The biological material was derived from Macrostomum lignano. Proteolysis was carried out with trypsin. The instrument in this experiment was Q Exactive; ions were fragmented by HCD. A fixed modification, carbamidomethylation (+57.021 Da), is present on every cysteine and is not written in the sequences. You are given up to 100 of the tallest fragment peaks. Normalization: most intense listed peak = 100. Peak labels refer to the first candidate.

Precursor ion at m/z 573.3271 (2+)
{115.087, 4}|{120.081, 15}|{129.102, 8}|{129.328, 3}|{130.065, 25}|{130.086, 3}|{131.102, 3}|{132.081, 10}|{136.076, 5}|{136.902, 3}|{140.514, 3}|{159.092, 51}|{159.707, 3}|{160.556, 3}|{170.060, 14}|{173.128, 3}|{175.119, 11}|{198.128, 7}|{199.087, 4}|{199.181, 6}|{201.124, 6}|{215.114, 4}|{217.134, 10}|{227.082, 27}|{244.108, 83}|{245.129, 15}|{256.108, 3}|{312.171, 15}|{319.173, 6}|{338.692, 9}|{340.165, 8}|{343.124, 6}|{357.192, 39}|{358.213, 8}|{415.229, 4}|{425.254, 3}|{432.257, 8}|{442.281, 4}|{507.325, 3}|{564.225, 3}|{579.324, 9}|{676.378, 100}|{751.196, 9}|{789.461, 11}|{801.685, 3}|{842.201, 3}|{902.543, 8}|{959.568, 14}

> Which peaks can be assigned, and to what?
| m/z | ion |
|---|---|
| 120.081 | Imm-F |
| 159.092 | Imm-W |
| 173.128 | LS-CO internal |
| 175.119 | y(1) |
| 201.124 | LS internal |
| 215.114 | y(2)-NH3 |
| 217.134 | PF-CO internal |
| 244.108 | b(2) |
| 245.129 | PF internal |
| 319.173 | y(3) |
| 338.692 | y(6)^2 |
| 357.192 | b(3) |
| 358.213 | LPF internal |
| 415.229 | y(4)-NH3 |
| 432.257 | y(4) |
| 579.324 | y(5) |
| 676.378 | y(6) |
| 789.461 | y(7) |
| 902.543 | y(8) |
| 959.568 | y(9) |

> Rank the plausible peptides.
WGLLPFLSGR 99%

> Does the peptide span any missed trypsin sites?
The peptide contains none.

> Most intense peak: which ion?
Ion: y(6). m/z: 676.378. Corresponds to the last 6 residues (PFLSGR), charge 1+.

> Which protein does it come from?
Uncharacterized protein (BOX15_Mlig030674g1, A0A267GMV6), residues 395 to 404 (shared; other genes: 3).

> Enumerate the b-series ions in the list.
b2 and b3.